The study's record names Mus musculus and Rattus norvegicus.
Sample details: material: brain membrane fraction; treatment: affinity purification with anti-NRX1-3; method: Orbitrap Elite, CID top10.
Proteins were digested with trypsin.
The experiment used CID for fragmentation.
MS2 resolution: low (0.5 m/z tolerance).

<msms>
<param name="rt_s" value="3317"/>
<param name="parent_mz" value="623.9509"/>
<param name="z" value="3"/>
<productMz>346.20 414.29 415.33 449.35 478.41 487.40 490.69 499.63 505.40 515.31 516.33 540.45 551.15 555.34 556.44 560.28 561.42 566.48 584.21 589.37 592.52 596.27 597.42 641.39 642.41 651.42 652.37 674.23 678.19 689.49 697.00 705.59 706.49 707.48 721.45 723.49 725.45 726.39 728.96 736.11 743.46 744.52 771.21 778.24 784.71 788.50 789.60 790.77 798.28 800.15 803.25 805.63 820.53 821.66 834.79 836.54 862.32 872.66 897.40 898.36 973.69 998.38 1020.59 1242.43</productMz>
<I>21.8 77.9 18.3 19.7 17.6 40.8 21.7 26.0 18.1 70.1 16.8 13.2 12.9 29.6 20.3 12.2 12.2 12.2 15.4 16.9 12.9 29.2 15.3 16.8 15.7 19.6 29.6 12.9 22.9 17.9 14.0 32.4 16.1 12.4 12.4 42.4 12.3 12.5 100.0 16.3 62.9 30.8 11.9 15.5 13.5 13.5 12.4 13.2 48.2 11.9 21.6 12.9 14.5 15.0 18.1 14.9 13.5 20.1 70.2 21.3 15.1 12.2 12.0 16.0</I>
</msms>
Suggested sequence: SC(+57.02)NC(+57.02)EFVTEDLTPGLK, 99%
Modified residues: carbamidomethylation on C2 and carbamidomethylation on C4 | Elemental formula: C78H124N20O29S2 | Share of listed intensity explained: 49% | Precursor neutral mass: 1868.831 Da
Assignments: 728.96 = b12²⁺; 414.29 = y4; 897.40 = b7; 515.31 = y5; 743.46 = y7; 798.28 = b6; 487.40 = y9²⁺; 744.52 = y7+i; 555.34 = b9-H2O²⁺; 499.63 = b8²⁺; 490.69 = b8-H2O²⁺; 898.36 = b7+i; 415.33 = y4+i; 516.33 = y5+i; 1242.43 = b10; 973.69 = y9; 862.32 = b15²⁺; 726.39 = y7-NH3; 725.45 = y7-H2O; 998.38 = b8